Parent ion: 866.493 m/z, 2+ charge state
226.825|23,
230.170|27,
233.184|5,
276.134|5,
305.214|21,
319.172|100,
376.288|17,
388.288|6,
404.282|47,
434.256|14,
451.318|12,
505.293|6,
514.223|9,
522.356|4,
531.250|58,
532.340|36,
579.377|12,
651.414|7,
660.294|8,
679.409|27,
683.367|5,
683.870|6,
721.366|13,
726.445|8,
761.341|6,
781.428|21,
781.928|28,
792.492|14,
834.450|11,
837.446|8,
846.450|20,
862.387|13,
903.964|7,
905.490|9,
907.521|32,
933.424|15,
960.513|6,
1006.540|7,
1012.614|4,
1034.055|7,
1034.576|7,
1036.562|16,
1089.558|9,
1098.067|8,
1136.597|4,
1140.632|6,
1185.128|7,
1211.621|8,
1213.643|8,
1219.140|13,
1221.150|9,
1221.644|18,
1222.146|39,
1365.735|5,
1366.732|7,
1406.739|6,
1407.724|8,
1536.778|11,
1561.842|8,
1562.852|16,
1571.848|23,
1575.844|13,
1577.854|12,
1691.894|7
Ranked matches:
#1 (+304.21)-EASELATFGAK(+304.21), 90%
Calculated monoisotopic mass: 1730.9700 Da
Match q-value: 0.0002
Source protein: Aspartokinase (lysC, Q6MRF3)
Taxon: Bdellovibrio bacteriovorus
Order not shown by the fragments: S3-E4
Peak labels:
226.825|23 [none],
230.170|27 [none],
233.184|5 [none],
276.134|5 [none],
305.214|21 [cleaved tag],
319.172|100 [none],
376.288|17 [none],
388.288|6 [none],
404.282|47 [none],
434.256|14 [b1],
451.318|12 [y1],
505.293|6 [b2],
514.223|9 [none],
522.356|4 [y2],
531.250|58 [none],
532.340|36 [none],
579.377|12 [y3],
651.414|7 [none],
660.294|8 [none],
679.409|27 [none],
683.367|5 [none],
683.870|6 [none],
721.366|13 [b4],
726.445|8 [y4],
761.341|6 [none],
781.428|21 [none],
781.928|28 [none],
792.492|14 [none],
834.450|11 [b5],
837.446|8 [none],
846.450|20 [none],
862.387|13 [none],
903.964|7 [none],
905.490|9 [b6],
907.521|32 [none],
933.424|15 [none],
960.513|6 [none],
1006.540|7 [b7],
1012.614|4 [none],
1034.055|7 [none],
1034.576|7 [none],
1036.562|16 [none],
1089.558|9 [none],
1098.067|8 [none],
1136.597|4 [none],
1140.632|6 [none],
1185.128|7 [none],
1211.621|8 [none],
1213.643|8 [none],
1219.140|13 [none],
1221.150|9 [none],
1221.644|18 [none],
1222.146|39 [none],
1365.735|5 [none],
1366.732|7 [none],
1406.739|6 [none],
1407.724|8 [none],
1536.778|11 [none],
1561.842|8 [none],
1562.852|16 [none],
1571.848|23 [none],
1575.844|13 [none],
1577.854|12 [none],
1691.894|7 [none]
Likely also present: (+304.21)-VQFIDEPVK(+304.21)ATTEPDGSR, charge 3, m/z 866.47; its peaks: 319.172 [y3], 531.250 [y5], 532.340 [b2], 660.294 [y6], 679.409 [b3], 761.341 [y7], 792.492 [b4], 862.387 [y8], 907.521 [b5], 933.424 [y9], 1036.562 [b6], 1561.842 [y12]

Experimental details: The sample derives from Bdellovibrio bacteriovorus HD100. Conditions of this sample: strain: HD100 and K-12 MG1655; material: cell pellet; genotype: wild type; medium: Ca/HEPES buffer. The sample was digested using trypsin. The data come from Orbitrap Fusion Lumos.